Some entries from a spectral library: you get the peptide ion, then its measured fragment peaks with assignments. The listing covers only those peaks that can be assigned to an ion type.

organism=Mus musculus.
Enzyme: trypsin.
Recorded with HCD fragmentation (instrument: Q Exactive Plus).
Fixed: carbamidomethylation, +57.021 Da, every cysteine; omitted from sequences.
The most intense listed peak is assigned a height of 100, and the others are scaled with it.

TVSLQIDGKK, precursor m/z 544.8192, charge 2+
84.045 : 15 (immonium Q-NH3), 84.081 : 23 (immonium K-NH3), 86.097 : 63 (immonium L/I),
101.071 : 24 (immonium Q), 129.102 : 47 (y1-H2O), 130.086 : 13 (y1-NH3),
147.113 : 25 (y1), 173.128 : 100 (a2), 186.123 : 5 (int(GK)),
201.123 : 33 (b2), 242.149 : 5 (int(LQ)), 288.154 : 6 (b3),
329.182 : 7 (int(SLQ)), 332.228 : 9 (y3), 447.254 : 6 (y4),
560.341 : 9 (y5), 671.368 : 5 (y6-NH3), 688.397 : 10 (y6),
801.484 : 6 (y7), 888.513 : 43 (y8)
Match confidence: firm